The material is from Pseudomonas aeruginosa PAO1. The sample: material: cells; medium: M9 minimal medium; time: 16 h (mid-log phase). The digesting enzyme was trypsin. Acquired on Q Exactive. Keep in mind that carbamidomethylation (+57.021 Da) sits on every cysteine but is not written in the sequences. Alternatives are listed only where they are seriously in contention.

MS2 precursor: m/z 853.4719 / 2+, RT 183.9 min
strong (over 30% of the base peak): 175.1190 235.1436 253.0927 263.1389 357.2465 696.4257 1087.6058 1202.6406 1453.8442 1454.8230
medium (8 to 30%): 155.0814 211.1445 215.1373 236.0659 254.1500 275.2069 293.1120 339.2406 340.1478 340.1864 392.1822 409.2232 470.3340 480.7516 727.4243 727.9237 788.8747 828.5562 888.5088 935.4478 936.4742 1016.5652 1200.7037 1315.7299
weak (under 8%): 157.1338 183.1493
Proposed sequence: DHPGVLAQVATILSER
Match probability: 90%
Other possibilities: none
Elemental formula: C74H124N22O24
Calculated monoisotopic mass: 1704.9159 Da
Matched intensity: 49%
Backbone bonds with an ion: 8 of 15
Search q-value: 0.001
Protein match: Homoserine dehydrogenase (hom, P29365)
Species: Pseudomonas aeruginosa
Observed mass: 1704.929 Da
Order not shown by the fragments: D1-H2, P3-V5, V9-I12, S14-E15
Ion assignments: 155.0814: int. PG, 175.1190: y1, 215.1373: int. TI, 253.0927: b2, 254.1500: int. PGV, 727.4243: y14++, 727.9237: y14++ isotope, 888.5088: y8, 1016.5652: y9, 1087.6058: y10, 1200.7037: y11, 1202.6406: b12, 1315.7299: b13, 1453.8442: y14